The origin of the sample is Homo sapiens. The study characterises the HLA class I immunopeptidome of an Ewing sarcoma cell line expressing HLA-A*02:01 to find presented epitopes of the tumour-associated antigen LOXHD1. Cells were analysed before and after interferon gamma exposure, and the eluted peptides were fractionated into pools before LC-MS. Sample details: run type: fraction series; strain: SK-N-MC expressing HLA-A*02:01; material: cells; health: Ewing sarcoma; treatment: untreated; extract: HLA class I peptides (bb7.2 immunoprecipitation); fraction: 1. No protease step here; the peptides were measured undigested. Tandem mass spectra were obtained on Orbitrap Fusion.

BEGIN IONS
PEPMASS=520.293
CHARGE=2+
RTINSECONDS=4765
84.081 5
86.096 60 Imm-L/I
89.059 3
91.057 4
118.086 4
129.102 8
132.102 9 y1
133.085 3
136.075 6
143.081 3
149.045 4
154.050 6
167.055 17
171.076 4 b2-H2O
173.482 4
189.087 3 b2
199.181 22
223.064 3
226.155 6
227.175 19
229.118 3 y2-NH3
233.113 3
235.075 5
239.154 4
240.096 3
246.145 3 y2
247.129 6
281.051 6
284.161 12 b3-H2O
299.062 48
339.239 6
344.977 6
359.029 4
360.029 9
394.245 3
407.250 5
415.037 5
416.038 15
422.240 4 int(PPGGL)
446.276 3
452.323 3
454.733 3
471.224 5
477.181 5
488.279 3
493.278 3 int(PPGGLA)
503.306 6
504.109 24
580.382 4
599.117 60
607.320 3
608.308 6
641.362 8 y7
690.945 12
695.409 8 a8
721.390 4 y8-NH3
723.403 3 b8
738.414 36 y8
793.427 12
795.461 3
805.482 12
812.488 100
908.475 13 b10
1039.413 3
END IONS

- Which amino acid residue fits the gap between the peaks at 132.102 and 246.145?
  The match is asparagine (N): gap 114.043, residue mass 114.043.

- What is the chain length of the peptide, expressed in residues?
  Peptide length = 11 residues.

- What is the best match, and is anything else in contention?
  STLPPGGLANL
How sure: 99%

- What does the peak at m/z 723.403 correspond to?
  The peak at m/z 723.403 is assigned to b8, which represents the first 8 residues (STLPPGGL), charge 1+.

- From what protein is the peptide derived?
  E3 ubiquitin-protein ligase HECTD1 (HECTD1, Q9ULT8), residues 2546 to 2556.

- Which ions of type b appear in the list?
  b2, b8 and b10.

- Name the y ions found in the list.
  y1, y2, y7 and y8.